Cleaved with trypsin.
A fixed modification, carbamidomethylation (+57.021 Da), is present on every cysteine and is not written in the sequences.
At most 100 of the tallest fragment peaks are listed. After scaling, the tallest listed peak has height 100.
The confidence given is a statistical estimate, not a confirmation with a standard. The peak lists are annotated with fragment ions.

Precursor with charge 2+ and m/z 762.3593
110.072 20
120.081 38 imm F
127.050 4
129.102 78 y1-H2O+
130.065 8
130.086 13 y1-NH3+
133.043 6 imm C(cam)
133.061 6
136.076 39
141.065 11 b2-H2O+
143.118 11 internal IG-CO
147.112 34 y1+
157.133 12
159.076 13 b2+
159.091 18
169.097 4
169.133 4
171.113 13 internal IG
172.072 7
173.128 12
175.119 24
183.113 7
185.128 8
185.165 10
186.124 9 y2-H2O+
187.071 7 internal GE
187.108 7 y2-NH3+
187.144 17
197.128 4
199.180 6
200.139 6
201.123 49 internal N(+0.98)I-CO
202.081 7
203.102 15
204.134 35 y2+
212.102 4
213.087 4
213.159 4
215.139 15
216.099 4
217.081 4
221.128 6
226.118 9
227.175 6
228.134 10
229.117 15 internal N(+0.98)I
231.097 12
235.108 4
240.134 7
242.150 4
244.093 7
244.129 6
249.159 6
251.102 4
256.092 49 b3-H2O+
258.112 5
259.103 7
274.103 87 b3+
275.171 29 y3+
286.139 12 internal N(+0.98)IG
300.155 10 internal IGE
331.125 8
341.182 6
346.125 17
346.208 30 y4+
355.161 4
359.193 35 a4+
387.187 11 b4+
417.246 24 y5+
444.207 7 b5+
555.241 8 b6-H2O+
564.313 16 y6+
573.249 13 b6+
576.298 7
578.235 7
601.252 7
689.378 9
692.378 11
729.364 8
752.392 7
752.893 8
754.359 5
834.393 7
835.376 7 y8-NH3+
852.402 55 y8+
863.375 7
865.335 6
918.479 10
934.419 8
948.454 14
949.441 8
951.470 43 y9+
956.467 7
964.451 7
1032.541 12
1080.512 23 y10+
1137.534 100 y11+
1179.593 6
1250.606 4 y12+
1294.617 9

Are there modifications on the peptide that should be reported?
Yes, as follows: deamidation on N3.

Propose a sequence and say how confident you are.
ASN(+0.98)IGEVCQFAAAGK 0.99

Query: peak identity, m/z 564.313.
The peak at m/z 564.313 is the ion y6+, which here means the last 6 residues (FAAAGK), charge 1+.

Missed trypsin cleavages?
None were missed.